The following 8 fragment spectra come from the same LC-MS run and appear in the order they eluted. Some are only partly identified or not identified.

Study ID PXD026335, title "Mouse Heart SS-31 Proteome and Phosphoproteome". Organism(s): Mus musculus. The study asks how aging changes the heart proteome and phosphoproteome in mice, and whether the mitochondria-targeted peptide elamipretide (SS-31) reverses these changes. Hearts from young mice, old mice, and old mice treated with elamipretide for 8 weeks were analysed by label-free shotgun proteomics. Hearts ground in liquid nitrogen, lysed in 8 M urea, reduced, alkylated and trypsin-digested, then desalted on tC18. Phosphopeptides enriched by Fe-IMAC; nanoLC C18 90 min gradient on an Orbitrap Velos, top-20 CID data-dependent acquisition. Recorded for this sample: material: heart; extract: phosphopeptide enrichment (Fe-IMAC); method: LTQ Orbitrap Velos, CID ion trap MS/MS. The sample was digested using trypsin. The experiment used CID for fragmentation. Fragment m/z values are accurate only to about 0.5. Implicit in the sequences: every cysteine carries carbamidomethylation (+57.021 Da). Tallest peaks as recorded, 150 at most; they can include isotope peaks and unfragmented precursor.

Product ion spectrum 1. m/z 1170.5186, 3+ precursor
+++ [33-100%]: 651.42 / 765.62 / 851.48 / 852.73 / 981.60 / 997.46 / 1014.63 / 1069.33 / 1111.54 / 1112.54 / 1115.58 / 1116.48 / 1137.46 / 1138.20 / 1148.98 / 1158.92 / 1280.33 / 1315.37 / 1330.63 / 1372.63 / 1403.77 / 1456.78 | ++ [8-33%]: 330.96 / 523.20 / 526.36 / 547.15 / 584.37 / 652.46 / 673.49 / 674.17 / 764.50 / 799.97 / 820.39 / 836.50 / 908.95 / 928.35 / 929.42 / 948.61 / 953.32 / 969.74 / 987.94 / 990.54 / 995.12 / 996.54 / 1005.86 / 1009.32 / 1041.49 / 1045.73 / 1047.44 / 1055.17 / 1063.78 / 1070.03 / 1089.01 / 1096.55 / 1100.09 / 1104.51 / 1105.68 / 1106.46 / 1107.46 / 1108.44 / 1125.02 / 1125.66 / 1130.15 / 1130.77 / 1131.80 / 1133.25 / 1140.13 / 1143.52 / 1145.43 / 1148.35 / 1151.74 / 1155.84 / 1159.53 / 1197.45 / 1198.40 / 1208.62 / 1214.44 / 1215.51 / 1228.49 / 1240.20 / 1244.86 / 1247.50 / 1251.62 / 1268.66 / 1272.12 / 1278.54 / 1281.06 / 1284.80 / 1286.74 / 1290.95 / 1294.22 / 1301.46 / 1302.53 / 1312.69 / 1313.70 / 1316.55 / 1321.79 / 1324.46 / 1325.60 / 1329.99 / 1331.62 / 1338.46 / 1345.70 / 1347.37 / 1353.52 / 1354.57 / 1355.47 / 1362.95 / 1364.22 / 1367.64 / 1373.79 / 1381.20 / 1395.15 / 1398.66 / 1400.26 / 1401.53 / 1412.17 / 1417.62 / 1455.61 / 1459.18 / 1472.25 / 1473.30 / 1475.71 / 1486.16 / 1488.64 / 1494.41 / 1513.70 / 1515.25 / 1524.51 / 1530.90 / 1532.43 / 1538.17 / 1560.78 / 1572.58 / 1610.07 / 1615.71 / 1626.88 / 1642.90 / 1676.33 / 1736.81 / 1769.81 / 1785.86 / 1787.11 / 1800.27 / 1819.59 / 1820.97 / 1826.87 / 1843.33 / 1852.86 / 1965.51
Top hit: RQES[Phospho]EAFSQASATSYQQQASQTYSLGASSSSR as its M+1 isotope
Confidence in the match: 45%
Could also be: RQES[Phospho]EAFSQASATSYQQQ[Deamidated]ASQTYSLGASSSSR 20%; RQES[Phospho]EAFSQASATSYQ[Deamidated]QQASQTYSLGASSSSR 10%; RQES[Phospho]EAFSQASATSYQQ[Deamidated]QASQTYSLGASSSSR 5%
The extra dalton could be deamidation or an isotope peak.
Fragment annotation, taking the likeliest candidate: 651.42 y7 | 764.50 y8 | 851.48 y9 | 1014.63 y10 | 1115.58 y11 | 1330.63 y13 | 765.62 y15++ | 1785.86 y17 | 1069.33 y20++ | 1104.51 y21++ | 1400.26 y27++ | 928.35 b7 | 1143.52 b9 | 1372.63 b12 | 1560.78 b14 | 990.54 b17++ | 996.54 y10-H2O | 1312.69 y13-H2O | 997.46 b8-H2O | 1455.61 b13-H2O | 981.60 b17-H2O++ | 1148.98 b21-H3PO4++ | 523.20 y5 or b9-H3PO4++ | 1364.22 b24-H2O++ or y26++ | 1137.46 parent-H3PO4+++ | 652.46 y7 13C | 929.42 b7 13C | 1116.48 y11 13C | 1331.62 y13 13C | 1373.79 b12 13C

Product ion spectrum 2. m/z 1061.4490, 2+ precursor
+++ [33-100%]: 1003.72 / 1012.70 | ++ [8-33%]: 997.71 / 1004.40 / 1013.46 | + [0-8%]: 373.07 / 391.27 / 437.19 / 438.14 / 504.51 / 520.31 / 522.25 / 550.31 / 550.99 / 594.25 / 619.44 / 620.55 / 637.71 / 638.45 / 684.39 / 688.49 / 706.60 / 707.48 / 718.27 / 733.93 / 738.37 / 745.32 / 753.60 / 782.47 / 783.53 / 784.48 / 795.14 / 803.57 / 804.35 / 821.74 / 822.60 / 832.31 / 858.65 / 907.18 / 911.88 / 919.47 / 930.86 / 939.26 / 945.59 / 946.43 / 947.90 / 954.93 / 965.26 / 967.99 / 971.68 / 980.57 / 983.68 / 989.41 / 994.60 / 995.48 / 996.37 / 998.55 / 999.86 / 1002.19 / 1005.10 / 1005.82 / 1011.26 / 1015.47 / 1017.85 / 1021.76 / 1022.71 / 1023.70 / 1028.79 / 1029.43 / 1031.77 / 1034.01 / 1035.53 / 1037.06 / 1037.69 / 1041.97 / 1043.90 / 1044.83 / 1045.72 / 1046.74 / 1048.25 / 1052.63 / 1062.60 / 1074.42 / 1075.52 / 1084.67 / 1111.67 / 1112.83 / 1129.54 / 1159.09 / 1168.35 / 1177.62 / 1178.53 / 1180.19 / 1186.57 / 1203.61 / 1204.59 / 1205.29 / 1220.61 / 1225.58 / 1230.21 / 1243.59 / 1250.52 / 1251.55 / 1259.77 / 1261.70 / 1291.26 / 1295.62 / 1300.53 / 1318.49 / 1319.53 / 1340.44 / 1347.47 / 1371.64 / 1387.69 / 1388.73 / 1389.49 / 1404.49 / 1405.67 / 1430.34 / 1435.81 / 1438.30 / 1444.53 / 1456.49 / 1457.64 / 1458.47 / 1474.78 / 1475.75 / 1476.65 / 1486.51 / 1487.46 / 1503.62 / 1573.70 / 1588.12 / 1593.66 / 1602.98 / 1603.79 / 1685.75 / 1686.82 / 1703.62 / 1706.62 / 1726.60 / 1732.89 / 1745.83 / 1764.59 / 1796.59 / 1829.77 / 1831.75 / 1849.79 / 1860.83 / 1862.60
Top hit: PPIELS[Phospho]SDEEYYVEESR
Confidence in the match: 55%
Could also be: PPIELSS[Phospho]DEEYYVEESR 40%
The peaks do not settle the modification site.
Fragment annotation, taking the likeliest candidate: 945.59 y7 | 1203.61 y9 | 1318.49 y10 | 1685.75 y13 | 437.19 b4 | 919.47 b8 | 1004.40 y16-H2O++ or y16-NH3++ | 1012.70 parent-H3PO4++ | 1052.63 parent-H2O++ | 438.14 b4 13C | 946.43 y7 13C | 1204.59 y9 13C | 1686.82 y13 13C

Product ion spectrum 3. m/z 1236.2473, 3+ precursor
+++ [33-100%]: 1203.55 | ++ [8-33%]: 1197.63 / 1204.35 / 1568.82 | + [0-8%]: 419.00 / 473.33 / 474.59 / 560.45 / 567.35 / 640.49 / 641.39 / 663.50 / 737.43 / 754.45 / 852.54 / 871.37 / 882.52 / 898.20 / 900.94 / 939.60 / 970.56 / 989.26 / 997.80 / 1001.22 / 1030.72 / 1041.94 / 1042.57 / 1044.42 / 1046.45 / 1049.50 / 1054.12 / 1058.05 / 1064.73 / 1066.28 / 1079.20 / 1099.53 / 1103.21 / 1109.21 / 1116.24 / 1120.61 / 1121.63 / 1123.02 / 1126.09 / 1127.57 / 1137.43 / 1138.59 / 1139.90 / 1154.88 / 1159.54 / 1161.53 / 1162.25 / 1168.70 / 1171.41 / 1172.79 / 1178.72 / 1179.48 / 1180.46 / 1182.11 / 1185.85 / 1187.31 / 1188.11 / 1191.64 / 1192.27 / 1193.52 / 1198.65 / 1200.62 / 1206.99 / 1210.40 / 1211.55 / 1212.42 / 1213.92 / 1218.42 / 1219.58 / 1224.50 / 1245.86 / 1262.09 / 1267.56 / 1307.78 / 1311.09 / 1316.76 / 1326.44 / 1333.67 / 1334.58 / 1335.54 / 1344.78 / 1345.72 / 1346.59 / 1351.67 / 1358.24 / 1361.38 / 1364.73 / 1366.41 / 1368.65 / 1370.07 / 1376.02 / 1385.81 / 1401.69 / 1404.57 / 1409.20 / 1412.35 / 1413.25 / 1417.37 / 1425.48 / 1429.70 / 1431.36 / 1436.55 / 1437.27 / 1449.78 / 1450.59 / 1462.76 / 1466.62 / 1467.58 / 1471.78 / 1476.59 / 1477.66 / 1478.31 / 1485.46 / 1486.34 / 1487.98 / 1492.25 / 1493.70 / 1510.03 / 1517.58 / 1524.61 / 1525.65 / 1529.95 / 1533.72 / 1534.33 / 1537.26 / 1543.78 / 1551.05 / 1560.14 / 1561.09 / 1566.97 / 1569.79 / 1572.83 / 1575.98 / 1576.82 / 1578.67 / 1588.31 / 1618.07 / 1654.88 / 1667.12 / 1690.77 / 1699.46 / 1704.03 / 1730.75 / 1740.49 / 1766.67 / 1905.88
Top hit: KTASAYDYGYSHGLTDSSLLLEDYSS[Phospho]KLSPQTK as its M+1 isotope
Confidence in the match: 40%
Could also be: KTASAYDYGYSHGLTDSSLLLEDYS[Phospho]SKLSPQTK as its M+1 isotope 30%; KTASAYDYGYSHGLTDSSLLLEDYSSKLS[Phospho]PQTK as its M+1 isotope 20%
The peaks do not settle the modification site.
Fragment annotation, taking the likeliest candidate: 473.33 y4 | 1218.42 y10 | 1333.67 y11 | 1485.46 y26++ | 1193.52 y32+++ | 737.43 b7 | 1066.28 b20++ | 1200.62 y10-H2O | 1477.66 y13-H3PO4 | 1704.03 y15-H3PO4 | 852.54 y15-H3PO4++ | 1436.55 y26-H3PO4++ | 1533.72 y27-H2O++ | 1203.55 parent-H3PO4+++ | 1219.58 y10 13C | 1334.58 y11 13C

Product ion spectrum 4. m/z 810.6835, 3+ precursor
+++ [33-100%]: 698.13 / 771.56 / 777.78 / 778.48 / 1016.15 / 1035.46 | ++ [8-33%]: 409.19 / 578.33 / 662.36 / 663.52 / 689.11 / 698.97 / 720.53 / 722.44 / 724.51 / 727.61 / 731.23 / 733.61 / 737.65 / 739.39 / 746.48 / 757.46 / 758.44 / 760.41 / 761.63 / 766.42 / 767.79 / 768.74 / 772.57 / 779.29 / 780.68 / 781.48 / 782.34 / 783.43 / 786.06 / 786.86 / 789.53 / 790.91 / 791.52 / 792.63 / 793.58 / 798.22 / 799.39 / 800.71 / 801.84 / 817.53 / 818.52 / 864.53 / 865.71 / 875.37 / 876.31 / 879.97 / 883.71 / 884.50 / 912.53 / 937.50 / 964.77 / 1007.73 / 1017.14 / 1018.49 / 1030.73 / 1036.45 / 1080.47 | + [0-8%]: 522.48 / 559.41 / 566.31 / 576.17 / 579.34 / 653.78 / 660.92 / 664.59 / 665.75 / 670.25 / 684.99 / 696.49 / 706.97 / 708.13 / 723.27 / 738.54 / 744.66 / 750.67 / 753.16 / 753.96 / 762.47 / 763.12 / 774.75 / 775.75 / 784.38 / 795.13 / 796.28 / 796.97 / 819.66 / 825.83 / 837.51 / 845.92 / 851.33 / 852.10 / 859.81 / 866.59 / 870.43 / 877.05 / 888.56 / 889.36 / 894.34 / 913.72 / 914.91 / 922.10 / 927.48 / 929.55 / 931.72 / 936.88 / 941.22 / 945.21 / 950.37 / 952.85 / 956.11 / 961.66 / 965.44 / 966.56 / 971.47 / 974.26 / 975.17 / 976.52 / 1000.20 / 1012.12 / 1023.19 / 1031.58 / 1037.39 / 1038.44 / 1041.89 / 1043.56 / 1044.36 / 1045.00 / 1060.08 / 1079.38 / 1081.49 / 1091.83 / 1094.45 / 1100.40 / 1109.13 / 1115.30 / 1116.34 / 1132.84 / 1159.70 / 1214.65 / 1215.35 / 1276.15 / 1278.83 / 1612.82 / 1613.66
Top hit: AEPTPS[Phospho]PQFPFADM[Oxidation]PPPDTYK as its M+1 isotope
Confidence in the match: 45%
Could also be: AEPT[Phospho]PSPQFPFADM[Oxidation]PPPDTYK as its M+1 isotope 30%; AEPT[Phospho]PSPQ[Deamidated]FPFADM[Oxidation]PPPDTYK 5%
Fragment annotation, taking the likeliest candidate: 720.53 y6 | 817.53 y7 | 964.77 y8 | 698.13 y12++ | 771.56 y13++ | 1016.15 y17++ | 663.52 b6 | 760.41 b7 | 888.56 b8 | 1035.46 b9 | 733.61 b13++ | 1612.82 b14 | 799.39 y7-H2O | 662.36 b7-H3PO4 | 870.43 b8-H2O | 937.50 b9-H3PO4 | 1018.49 b9-NH3 | 724.51 b13-H2O++ | 777.78 parent-H3PO4+++ | 664.59 b6 13C | 818.52 y7 13C | 1036.45 b9 13C | 1613.66 b14 13C

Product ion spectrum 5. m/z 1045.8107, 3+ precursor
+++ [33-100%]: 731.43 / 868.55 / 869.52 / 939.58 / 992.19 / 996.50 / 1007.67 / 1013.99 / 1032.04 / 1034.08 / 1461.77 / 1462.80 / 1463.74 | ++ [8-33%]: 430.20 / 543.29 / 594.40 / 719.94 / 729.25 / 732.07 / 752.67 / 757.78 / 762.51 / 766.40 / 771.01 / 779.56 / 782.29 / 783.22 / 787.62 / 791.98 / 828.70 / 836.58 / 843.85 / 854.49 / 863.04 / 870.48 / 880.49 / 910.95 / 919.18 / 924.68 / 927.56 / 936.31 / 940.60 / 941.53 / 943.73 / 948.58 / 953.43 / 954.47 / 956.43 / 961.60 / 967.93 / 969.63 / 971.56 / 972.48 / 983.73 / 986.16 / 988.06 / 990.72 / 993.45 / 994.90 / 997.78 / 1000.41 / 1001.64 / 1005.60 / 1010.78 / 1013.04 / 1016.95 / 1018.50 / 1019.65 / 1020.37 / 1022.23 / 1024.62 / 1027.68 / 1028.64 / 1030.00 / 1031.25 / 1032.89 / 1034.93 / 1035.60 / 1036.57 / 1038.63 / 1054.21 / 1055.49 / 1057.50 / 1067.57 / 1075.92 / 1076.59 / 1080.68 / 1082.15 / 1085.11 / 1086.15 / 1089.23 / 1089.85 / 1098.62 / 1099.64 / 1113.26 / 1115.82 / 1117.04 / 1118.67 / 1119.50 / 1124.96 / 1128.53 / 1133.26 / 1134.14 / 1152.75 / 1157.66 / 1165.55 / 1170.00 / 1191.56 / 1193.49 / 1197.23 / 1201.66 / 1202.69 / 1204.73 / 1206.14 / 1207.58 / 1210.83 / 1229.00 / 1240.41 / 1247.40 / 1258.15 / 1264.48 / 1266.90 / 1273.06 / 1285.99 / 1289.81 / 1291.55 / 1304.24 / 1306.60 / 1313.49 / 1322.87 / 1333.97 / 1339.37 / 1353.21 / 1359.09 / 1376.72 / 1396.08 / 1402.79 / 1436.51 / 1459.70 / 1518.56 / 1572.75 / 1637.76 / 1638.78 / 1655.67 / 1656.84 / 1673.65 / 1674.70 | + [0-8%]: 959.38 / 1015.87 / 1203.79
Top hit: ETTSHNSLTT[Phospho]PCYTPYYVAPEVLGPEK as its M+1 isotope
Confidence in the match: 45%
Could also be: ETTSHNSLTTPCYT[Phospho]PYYVAPEVLGPEK as its M+1 isotope 30%; ETTSHNSLTTPCY[Phospho]TPYYVAPEVLGPEK as its M+1 isotope 10%
The peaks do not settle the modification site.
Fragment annotation, taking the likeliest candidate: 430.20 y4 | 543.29 y5 | 868.55 y8 | 939.58 y9 | 1038.63 y10 | 1201.66 y11 | 1461.77 y13 | 731.43 y13++ | 943.73 y16++ | 992.19 y17++ | 1133.26 y19++ | 971.56 b9 | 1572.75 b13 | 1673.65 b14 | 1098.62 b18++ | 1353.21 b23++ or y24-H3PO4++ | 1013.04 parent-H3PO4+++ | 869.52 y8 13C | 940.60 y9 13C | 972.48 b9 13C | 1202.69 y11 13C | 1674.70 b14 13C

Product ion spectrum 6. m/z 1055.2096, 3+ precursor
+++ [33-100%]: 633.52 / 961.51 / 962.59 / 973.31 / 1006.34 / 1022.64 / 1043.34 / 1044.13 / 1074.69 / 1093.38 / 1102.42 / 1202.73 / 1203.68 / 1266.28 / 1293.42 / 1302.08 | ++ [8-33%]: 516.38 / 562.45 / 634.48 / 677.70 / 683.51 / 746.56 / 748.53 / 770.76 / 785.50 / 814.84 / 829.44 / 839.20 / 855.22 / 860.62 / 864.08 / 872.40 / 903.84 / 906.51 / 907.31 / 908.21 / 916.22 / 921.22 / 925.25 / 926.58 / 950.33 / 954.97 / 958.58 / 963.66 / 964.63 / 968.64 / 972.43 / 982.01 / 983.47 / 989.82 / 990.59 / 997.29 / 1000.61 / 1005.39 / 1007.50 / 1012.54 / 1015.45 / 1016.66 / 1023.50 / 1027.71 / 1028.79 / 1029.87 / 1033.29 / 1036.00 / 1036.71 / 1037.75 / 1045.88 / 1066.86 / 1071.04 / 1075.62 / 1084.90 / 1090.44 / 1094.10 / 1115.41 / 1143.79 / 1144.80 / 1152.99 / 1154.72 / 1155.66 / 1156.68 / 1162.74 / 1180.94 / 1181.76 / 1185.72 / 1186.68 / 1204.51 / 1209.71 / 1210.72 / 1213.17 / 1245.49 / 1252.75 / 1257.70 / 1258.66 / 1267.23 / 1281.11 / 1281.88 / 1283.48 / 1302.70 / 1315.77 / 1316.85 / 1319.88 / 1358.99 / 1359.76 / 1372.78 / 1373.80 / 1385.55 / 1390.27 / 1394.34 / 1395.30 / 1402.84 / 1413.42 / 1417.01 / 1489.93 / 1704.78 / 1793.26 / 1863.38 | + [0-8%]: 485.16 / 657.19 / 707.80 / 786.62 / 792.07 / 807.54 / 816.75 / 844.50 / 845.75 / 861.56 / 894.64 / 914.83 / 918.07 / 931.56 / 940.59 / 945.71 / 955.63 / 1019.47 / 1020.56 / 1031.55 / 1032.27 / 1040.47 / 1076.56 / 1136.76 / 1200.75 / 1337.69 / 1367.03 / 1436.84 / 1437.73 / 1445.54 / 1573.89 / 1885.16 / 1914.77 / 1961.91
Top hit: [Formyl]-LDKFAAEHTIFASNTSSLQITNIANATTR
Confidence in the match: 65%
Could also be: LDK[Formyl]FAAEHTIFASNTSSLQITNIANATTR 10%
The peaks do not settle the modification site.
Fragment annotation, taking the likeliest candidate: 562.45 y5 | 633.52 y6 | 746.56 y7 | 860.62 y8 | 961.51 y9 | 1074.69 y10 | 1202.73 y11 | 1315.77 y12 | 1402.84 y13 | 1489.93 y14 | 1390.27 y26++ | 940.59 b8 | 1154.72 b10 | 1372.78 b12 | 1573.89 b14 | 925.25 b17++ | 1961.91 b18 | 1045.88 b19++ | 1102.42 b20++ | 1152.99 b21++ | 1209.71 b22++ | 1266.28 b23++ | 1302.08 b24++ | 1358.99 b25++ | 1394.34 b26++ | 1185.72 y11-NH3 | 785.50 b7-H2O | 1136.76 b10-H2O | 1093.38 b20-H2O++ | 1200.75 b22-H2O++ | 634.48 y6 13C | 786.62 b7-H2O 13C | 861.56 y8 13C | 962.59 y9 13C | 1075.62 y10 13C | 1155.66 b10 13C | 1203.68 y11 13C | 1373.80 b12 13C

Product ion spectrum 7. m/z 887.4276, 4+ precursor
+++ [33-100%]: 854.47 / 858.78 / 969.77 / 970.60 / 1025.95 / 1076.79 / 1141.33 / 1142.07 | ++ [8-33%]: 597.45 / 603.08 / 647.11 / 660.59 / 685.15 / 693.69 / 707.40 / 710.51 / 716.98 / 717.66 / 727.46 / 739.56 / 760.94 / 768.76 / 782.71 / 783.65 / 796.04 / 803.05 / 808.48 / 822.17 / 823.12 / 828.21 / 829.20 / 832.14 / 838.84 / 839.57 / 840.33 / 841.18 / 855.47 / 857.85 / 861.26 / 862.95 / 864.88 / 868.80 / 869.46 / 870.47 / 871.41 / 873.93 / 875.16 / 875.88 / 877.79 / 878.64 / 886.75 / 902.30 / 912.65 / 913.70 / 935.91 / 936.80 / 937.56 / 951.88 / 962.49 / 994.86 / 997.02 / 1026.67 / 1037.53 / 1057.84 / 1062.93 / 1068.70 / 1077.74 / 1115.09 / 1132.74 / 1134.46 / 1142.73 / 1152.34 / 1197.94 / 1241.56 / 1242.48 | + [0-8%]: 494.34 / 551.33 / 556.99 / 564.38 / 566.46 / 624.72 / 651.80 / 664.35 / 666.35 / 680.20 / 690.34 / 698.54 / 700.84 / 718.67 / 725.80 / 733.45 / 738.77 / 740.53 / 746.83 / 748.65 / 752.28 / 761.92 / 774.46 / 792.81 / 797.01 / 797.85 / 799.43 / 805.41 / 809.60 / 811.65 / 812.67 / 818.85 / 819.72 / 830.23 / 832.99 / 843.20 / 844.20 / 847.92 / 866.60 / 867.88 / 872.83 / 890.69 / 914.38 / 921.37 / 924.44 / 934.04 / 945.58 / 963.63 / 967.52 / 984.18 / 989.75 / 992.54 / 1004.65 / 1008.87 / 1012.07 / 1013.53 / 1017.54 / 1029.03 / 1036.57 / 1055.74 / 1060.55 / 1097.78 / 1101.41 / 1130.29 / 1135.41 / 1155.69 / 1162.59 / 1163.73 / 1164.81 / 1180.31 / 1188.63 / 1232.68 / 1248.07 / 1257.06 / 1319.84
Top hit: AAS[Phospho]QQEIEQSIETLN[Deamidated]M[Oxidation]LMLDLEPASAAAPLHK
Confidence in the match: 70%
Could also be: AAS[Phospho]QQEIEQ[Deamidated]SIETLNM[Oxidation]LMLDLEPASAAAPLHK 5%; AAS[Phospho]QQEIEQSIETLNM[Oxidation]LMLDLEPASAAAPLHK as its M+1 isotope 5%
The extra dalton could be deamidation or an isotope peak.
Fragment annotation, taking the likeliest candidate: 494.34 y4 | 707.40 y7 | 962.49 y10 | 1319.84 y13 | 912.65 y17++ | 969.77 y18++ | 1026.67 y19++ | 1076.79 y20++ | 1141.33 y21++ | 1241.56 y23++ | 1152.34 b10 | 935.91 b16++ | 967.52 b9-H3PO4 | 1134.46 b10-H2O | 963.63 y10 13C

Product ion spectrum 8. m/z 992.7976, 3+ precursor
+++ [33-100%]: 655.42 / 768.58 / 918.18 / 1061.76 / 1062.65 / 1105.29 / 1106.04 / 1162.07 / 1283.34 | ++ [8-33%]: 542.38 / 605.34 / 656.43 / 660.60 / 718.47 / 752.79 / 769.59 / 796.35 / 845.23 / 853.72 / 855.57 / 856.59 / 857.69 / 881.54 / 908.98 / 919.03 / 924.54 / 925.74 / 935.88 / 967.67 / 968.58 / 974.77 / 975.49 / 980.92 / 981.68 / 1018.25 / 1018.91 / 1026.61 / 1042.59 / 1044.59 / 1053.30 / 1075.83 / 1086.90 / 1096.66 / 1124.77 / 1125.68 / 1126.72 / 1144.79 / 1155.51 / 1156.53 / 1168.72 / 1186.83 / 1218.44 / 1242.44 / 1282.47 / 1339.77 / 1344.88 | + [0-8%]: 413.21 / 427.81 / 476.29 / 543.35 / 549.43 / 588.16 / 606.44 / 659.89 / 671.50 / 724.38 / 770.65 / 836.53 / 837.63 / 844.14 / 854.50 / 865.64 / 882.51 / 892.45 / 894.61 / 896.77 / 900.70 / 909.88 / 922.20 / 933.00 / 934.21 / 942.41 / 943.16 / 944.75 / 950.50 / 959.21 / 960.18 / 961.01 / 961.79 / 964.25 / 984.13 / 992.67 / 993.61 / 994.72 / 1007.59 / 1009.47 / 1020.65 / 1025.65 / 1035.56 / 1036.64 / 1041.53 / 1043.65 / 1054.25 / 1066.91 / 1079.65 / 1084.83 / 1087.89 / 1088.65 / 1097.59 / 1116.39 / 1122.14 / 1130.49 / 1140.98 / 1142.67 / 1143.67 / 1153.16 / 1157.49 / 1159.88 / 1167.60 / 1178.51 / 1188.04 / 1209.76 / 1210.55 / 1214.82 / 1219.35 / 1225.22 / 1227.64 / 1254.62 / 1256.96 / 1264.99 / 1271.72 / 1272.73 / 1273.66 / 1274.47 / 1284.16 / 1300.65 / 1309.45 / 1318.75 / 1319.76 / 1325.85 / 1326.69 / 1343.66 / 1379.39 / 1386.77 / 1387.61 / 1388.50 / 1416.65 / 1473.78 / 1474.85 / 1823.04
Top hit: [Formyl]-SAILEILSSTVEDSGQYNCYIENASGK
Confidence in the match: 85%
Residues the ladder does not order: S1-L4, G15-Q16, N23-A24, S25-K27
Fragment annotation: 476.29 y5 | 605.34 y6 | 718.47 y7 | 881.54 y8 | 1041.53 y9 | 1155.51 y10 | 1318.75 y11 | 752.79 y13++ | 853.72 y15++ | 918.18 y16++ | 967.67 y17++ | 1018.25 y18++ | 1061.76 y19++ | 1105.29 y20++ | 1218.44 y22++ | 1282.47 y23++ | 542.38 b5 | 655.42 b6 | 768.58 b7 | 855.57 b8 | 1142.67 b11 | 1271.72 b12 | 1386.77 b13 | 1473.78 b14 | 1186.83 b21++ | 1343.66 b24++ | 1300.65 y11-H2O | 908.98 y16-H2O++ | 924.54 b9-H2O | 1025.65 b10-H2O | 1124.77 b11-H2O | 543.35 b5 13C | 606.44 y6 13C | 656.43 b6 13C | 769.59 b7 13C | 882.51 y8 13C | 1156.53 y10 13C | 1272.73 b12 13C | 1474.85 b14 13C